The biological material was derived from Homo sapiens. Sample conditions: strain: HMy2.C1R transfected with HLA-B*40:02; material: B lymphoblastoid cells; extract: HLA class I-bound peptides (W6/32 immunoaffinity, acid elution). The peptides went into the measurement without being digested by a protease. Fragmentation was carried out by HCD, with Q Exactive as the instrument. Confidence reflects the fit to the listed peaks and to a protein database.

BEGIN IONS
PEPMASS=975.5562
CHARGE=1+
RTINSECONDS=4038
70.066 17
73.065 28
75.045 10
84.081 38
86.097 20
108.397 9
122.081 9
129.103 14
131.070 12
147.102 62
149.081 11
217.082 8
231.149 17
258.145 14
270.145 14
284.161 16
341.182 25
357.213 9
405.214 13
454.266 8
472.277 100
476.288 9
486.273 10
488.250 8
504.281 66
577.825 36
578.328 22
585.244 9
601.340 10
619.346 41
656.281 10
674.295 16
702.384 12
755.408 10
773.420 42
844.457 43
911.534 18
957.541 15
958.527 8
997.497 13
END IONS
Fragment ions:
| m/z | ion |
|---|---|
| 472.277 | y5 |
| 619.346 | y6 |
| 258.145 | b2 |
| 357.213 | b3 |
| 504.281 | b4 |
| 601.340 | b5 |
| 702.384 | b6 |
| 773.420 | b7 |
| 844.457 | b8 |
| 454.266 | y5-18 |
| 486.273 | b4-18 |
| 755.408 | b7-18 |
| 476.288 | a4 |
| 957.541 | prec-18 |
| 958.527 | prec-17 |
| 270.145 | internal PTA |
| 341.182 | internal PTAA |
| 70.066 | imm(P) |
| 84.081 | imm(K-17) |
| 86.097 | imm(L/I) |
Likeliest peptide: KEVFPTAAL
Conf.: almost certain
Intensity explained: 60%
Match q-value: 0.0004
From protein: Pseudouridine-5'-phosphatase (PUDP, Q08623)
Taxon: Homo sapiens
Measured neutral mass: 974.549 Da